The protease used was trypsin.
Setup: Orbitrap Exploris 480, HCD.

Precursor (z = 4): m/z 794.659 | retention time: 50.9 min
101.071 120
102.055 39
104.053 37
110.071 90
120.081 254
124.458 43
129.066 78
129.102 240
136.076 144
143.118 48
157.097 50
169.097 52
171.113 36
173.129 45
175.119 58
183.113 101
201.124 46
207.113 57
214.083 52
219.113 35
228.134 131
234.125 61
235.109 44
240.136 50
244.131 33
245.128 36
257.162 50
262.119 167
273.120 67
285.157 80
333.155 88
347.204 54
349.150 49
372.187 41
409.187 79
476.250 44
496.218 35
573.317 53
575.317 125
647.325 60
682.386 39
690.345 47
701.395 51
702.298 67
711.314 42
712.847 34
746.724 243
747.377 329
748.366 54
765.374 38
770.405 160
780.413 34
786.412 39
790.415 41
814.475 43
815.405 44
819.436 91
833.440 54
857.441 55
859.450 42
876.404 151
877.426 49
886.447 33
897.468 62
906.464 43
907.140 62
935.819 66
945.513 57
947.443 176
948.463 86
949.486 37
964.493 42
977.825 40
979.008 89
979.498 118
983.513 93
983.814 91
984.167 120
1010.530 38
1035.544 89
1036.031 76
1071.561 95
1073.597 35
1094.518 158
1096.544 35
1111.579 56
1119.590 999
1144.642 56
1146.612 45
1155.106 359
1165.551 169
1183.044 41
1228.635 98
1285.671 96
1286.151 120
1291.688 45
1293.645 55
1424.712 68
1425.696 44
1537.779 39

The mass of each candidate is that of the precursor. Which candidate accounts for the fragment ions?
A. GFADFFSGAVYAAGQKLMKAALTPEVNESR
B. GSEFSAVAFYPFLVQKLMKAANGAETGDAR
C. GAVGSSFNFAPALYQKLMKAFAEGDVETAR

Choice C (GAVGSSFNFAPALYQKLMKAFAEGDVETAR). Matching b and y ions: 1 for A, 4 for B and 33 for C.

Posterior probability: 0.90
Interpreted peaks: 175.119 (y1), 347.204 (y3), 476.250 (y4), 575.317 (y5), 690.345 (y6), 747.377 (y7), 876.404 (y8), 947.443 (y9), 1094.518 (y10), 1165.551 (y11), 1293.645 (y12), 647.325 (y12^2), 1424.712 (y13), 712.847 (y13^2), 1537.779 (y14), 833.440 (y15^2), 897.468 (y16^2), 979.008 (y17^2), 1035.544 (y18^2), 1119.590 (y20^2), 746.724 (y20^3), 1155.106 (y21^2), 770.405 (y21^3), 1228.635 (y22^2), 819.436 (y22^3), 1285.671 (y23^2), 857.441 (y23^3), 906.464 (y24^3), 964.493 (y26^3), 129.066 (b2), 228.134 (b3), 285.157 (b4), 372.187 (b5), 101.071 (a2), 257.162 (a4), 129.102 (internal-VG-CO), 143.118 (internal-AV-CO), 157.097 (internal-VG), 169.097 (internal-AP), 171.113 (internal-AV), 207.113 (internal-SF-CO), 219.113 (internal-FA), 234.125 (internal-FN-CO), 235.109 (internal-SF), 240.136 (internal-APA), 244.131 (internal-VGS), 262.119 (internal-FN), 333.155 (internal-NFA), 349.150 (internal-SFN), 409.187 (internal-FNF), 496.218 (internal-SFNF), 102.055 (imm. E), 104.053 (imm. M), 120.081 (imm. F), 136.076 (imm. Y)